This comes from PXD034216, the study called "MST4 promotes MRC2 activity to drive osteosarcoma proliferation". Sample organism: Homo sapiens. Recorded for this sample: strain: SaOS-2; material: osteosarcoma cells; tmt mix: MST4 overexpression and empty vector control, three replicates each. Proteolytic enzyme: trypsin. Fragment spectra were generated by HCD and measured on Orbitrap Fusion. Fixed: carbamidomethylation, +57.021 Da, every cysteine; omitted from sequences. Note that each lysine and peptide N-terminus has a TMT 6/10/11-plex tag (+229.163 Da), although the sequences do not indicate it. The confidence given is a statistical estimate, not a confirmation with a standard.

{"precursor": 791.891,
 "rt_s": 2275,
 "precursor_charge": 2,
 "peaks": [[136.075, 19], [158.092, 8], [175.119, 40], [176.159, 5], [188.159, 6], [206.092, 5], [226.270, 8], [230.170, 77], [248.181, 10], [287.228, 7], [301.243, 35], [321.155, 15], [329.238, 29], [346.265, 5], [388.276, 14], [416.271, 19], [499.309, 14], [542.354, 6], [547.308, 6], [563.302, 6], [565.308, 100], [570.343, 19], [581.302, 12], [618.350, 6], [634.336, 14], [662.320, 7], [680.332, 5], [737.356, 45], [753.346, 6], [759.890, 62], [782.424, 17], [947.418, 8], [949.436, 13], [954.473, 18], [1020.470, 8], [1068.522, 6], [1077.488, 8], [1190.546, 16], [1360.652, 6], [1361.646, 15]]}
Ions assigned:
175.119 → y1 +R
565.308 → y5
680.332 → y6 +N[Deamidated]
737.356 → y7 +G
949.436 → y9 +PD
1020.470 → y10 +A
329.238 → b1 +V
416.271 → b2 +S
563.302 → b3 +M[Oxidation]
634.336 → b4 +A
158.092 → y1-NH3
321.155 → y2-NH3
1190.546 → y12-CH4SO
499.309 → b3-CH4SO
570.343 → b4-CH4SO
782.424 → b6-CH4SO
954.473 → b8-CH4SO
301.243 → a1
388.276 → a2
759.890 → precursor-CH4SO++
136.075 → imm Y
230.170 → cleaved tag
Potential peptides: {"VSM[Oxidation]APDGN[Deamidated]GGLYR": "99%"}
Explained intensity: 82%
Bond coverage: 8 of 12
From protein: UDP-N-acetylhexosamine pyrophosphorylase (UAP1, Q16222)
Residues: 216-228
Neutral mass: 1581.767 Da
Order taken from the database: P5-D6, G9-Y12